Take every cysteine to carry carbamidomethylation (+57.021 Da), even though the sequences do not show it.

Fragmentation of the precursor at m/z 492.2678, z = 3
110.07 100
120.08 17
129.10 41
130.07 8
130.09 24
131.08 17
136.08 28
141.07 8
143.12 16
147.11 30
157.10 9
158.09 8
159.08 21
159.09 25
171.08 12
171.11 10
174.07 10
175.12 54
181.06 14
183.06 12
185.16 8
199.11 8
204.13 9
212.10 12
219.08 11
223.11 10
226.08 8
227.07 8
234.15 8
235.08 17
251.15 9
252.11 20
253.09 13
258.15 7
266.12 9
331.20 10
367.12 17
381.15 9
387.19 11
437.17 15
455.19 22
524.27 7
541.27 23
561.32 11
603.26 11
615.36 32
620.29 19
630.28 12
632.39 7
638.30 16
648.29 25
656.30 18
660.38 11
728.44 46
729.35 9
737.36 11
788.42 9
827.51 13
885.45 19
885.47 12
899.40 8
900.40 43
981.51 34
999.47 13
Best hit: NHTGTHVLNNVLR, 90%
PTMs: none; Theoretical neutral mass: 1473.7801 Da; Explained intensity: 31%; Termini: one end was not made by the enzyme; Order not fixed by the main ion series: N1-H2, T3-H6, N9-L12
Ion assignments: H immonium 110.07, y1-NH3 158.09, y1 175.12, b2-NH3 235.08, b2 252.11, y5 615.36, a6 620.29, b6-H2O 630.28, b6 648.29, y6 728.44, y7 827.51

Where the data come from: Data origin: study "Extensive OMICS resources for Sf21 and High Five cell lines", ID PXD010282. Species listed for the study: Spodoptera frugiperda and Trichoplusia ni. The sample: strain: Sf21; material: cells; extract: tryptic peptides, high pH reversed-phase prefractionated; method: MaxQuant Andromeda peak list, HCD FTMS. Protein digestion was performed with trypsin. These are deconvoluted peaks, so an ion of higher charge, the precursor included, can appear at its 1+ m/z.